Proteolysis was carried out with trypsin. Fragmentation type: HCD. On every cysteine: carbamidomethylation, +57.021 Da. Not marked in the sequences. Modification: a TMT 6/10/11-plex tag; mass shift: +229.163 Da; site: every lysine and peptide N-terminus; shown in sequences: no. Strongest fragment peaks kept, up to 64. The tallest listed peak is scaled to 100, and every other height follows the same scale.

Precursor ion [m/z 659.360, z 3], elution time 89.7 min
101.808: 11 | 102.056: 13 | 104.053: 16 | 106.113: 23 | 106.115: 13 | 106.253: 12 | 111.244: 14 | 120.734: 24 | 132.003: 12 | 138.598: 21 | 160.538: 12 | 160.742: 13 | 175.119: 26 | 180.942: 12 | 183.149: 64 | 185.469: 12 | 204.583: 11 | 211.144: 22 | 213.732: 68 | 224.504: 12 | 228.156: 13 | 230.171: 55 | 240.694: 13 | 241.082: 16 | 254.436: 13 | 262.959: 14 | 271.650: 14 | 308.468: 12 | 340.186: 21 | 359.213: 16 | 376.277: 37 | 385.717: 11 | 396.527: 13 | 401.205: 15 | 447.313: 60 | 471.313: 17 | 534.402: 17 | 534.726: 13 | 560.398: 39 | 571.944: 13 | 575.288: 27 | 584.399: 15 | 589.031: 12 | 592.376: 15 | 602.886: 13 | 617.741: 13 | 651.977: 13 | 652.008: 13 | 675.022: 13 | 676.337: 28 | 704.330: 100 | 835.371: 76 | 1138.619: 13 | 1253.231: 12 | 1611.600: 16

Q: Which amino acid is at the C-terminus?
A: Lysine (K).

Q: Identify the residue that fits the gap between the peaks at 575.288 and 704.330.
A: Between the peaks lies a gap of 129.042, matching glutamate (E), for which the residue mass is 129.043.

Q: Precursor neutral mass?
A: Result 1975.058 Da; calc: (m/z − 1.00728) × 3.

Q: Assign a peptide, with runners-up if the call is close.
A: EESEMPIEELLAK (very high)

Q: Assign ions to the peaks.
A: imm(E) = 102.056 | imm(M) = 104.053 | cleaved tag = 230.171 | PIE internal = 340.186 | b1 = 359.213 | y1 = 376.277 | y2 = 447.313 | y3 = 560.398 | b3 = 575.288 | a4 = 676.337 | b4 = 704.330 | b5 = 835.371

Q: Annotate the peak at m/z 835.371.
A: m/z 835.371 is due to b5, that is, the first 5 residues (EESEM), charge 1+.

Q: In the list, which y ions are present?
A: y1, y2 and y3.

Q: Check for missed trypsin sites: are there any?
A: It has none.